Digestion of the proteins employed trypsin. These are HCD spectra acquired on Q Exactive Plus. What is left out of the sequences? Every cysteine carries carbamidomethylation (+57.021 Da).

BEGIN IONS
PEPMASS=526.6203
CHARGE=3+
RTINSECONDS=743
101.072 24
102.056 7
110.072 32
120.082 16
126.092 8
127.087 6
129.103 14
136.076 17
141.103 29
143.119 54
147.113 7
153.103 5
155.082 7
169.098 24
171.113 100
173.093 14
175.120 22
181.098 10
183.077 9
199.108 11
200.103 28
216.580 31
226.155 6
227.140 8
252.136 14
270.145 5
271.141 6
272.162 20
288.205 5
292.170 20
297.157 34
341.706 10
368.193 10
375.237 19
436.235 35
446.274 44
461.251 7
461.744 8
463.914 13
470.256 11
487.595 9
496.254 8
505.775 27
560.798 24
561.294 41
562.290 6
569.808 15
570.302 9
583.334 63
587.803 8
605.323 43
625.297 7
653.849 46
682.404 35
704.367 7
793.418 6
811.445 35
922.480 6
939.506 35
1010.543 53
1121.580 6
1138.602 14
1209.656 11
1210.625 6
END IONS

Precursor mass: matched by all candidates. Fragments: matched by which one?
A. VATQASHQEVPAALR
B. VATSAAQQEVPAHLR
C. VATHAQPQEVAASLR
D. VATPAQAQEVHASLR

Option D. Matching the b and y ions to the spectrum gives 6 for A, 6 for B, 8 for C and 20 for D.

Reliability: 99%
Assigned peaks: 101.072 (Imm-Q) | 102.056 (Imm-E) | 110.072 (Imm-H) | 141.103 (int PA-CO) | 143.119 (a2) | 153.103 (b2-H2O) | 155.082 (int AT-H2O) | 169.098 (int PA) | 171.113 (b2) | 173.093 (int AT) | 175.120 (y1) | 181.098 (int TP-H2O) | 199.108 (int TP) | 200.103 (int AQ) | 252.136 (int ATP-H2O) | 270.145 (int ATP) | 271.141 (int AQA) | 272.162 (b3) | 288.205 (y2) | 292.170 (y5^2) | 297.157 (int PAQ) | 341.706 (y6^2) | 368.193 (int PAQA) | 375.237 (y3) | 436.235 (y12^3) | 446.274 (y4) | 461.251 (y8-H2O^2) | 461.744 (y8-NH3^2) | 470.256 (y8^2) | 496.254 (int PAQAQ) | 505.775 (y9^2) | 560.798 (y10-H2O^2) | 561.294 (y10-NH3^2) | 569.808 (y10^2) | 570.302 (y10^2+i) | 583.334 (y5) | 605.323 (y11^2) | 625.297 (int PAQAQE) | 653.849 (y12^2) | 682.404 (y6) | 704.367 (y13^2) | 811.445 (y7) | 922.480 (y8-NH3) | 939.506 (y8) | 1010.543 (y9) | 1121.580 (y10-NH3) | 1138.602 (y10)